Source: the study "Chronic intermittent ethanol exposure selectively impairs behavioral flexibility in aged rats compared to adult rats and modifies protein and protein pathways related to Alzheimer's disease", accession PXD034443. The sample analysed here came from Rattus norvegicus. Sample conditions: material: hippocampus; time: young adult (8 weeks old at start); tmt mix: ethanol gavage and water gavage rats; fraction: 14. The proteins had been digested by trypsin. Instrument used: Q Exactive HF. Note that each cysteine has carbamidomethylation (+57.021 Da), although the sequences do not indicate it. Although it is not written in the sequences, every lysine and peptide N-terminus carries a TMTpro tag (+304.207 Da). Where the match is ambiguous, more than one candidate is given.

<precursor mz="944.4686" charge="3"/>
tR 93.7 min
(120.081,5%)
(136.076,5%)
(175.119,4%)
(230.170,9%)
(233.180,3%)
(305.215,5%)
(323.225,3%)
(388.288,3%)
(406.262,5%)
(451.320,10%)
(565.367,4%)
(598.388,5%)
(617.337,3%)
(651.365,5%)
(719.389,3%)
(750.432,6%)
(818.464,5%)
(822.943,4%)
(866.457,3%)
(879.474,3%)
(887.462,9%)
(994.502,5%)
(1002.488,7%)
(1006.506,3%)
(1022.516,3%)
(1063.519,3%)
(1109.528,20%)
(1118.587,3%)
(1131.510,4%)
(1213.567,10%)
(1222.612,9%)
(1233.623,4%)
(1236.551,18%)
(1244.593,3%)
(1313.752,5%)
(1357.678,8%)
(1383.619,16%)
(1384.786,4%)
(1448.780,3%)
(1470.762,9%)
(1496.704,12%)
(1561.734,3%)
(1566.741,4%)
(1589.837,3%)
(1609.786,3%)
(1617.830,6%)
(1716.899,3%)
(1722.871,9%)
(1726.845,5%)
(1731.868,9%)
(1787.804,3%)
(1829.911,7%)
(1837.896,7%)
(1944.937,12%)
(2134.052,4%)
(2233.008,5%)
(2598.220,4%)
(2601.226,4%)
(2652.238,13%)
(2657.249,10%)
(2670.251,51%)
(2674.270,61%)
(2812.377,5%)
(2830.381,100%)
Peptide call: TSGTVEDDLIIFPDDCEFK with a sodium ion in place of a proton (+21.982 Da) (unlocalised)
P(correct): 90%
Not ruled out: -
Protein: Proteasomal ubiquitin receptor ADRM1 (Adrm1, Q9JMB5)
Location: 65-83
Neutral mass: 2830.384 Da
Peak annotations: imm(F) = 120.081, whole tag = 305.215, b1 = 406.262, y1 = 451.320, y2 = 598.388, b4 = 651.365, b5 = 750.432, b6 = 879.474, y4 = 887.462, b7 = 994.502, y5 = 1002.488, b8 = 1109.528, y18++ = 1213.567, b9 = 1222.612, y7 = 1236.551, y8 = 1383.619, b11 = 1448.780, y9 = 1496.704, y10 = 1609.786, y11 = 1722.871, b14 = 1829.911, y12 = 1837.896, b15 = 1944.937